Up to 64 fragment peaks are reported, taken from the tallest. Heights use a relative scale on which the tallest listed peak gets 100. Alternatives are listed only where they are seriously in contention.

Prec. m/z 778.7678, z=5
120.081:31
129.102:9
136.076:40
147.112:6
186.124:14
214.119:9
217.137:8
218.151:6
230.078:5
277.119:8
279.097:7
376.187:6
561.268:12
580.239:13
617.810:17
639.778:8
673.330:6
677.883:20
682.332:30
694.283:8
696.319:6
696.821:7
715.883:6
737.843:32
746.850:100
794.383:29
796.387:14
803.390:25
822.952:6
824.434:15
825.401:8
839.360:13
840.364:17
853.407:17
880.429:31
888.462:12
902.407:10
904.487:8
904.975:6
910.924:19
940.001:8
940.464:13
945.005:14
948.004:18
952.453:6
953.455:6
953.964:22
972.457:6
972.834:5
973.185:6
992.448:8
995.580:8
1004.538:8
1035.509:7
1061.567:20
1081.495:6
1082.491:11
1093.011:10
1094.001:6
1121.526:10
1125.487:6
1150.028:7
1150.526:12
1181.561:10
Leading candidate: MISSLHDENNHITIPGFYDNVEELSAEERAEMAK
How sure: 0.90
Modified residues: none | Molecular formula: C166H257N45O59S2 | Calculated mass: 3888.7935 Da | Explained intensity: 68% | Bond coverage: 14 of 33 | Organism: Cellulophaga lytica | Precursor neutral mass: 3888.803 Da | Residues whose order the peaks leave open: M1-H11, P15-G16, V21-E22, S25-M32
Peak identities: 746.85 b(13)^2; 136.08 immonium Y; 737.84 b(13)-H2O^2; 120.08 immonium F; 880.43 b(16)^2; 682.33 y(12)^2; 794.38 b(14)-H2O^2; 803.39 b(14)^2; 953.96 b(17)^2; 910.92 y(16)^2; 853.41 y(15)^2; 617.81 y(11)^2; 796.39 y(14)^2; 186.12 int NV-CO; 580.24 int PGFYD; 1150.53 b(20)^2 M+1; 561.27 y(10)^2; 902.41 y(16)-NH3^2; 1093.01 b(19)^2; 1121.53 y(10); 214.12 int NV; 129.10 y(1)-H2O; 694.28 int PGFYDN; 639.78 b(11)^2; 217.14 a(2); 992.45 y(17)^2; 1150.03 b(20)^2; 1035.51 b(18)^2; 696.82 b(12)^2 M+1; 279.10 int YD; 696.32 b(12)^2; 147.11 y(1); 218.15 y(2); 673.33 y(12)-H2O^2; 230.08 int DN
Probable second peptide in the scan: EFVVEIPEDMGYK, charge 2, m/z 778.37; its peaks: 277.12 b(2); 376.19 b(3); 839.36 y(7); 952.45 y(8); 1081.50 y(9)

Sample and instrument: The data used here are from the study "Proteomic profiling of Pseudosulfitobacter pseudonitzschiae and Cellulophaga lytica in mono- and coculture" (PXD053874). The study covers Cellulophaga lytica and Pseudosulfitobacter pseudonitzschiae. Conditions of this sample: material: cells from agar colonies; medium: RMAR agar (1.2% agar). Protease used: trypsin. Fragmentation was carried out by HCD, with Orbitrap Exploris 480 as the instrument.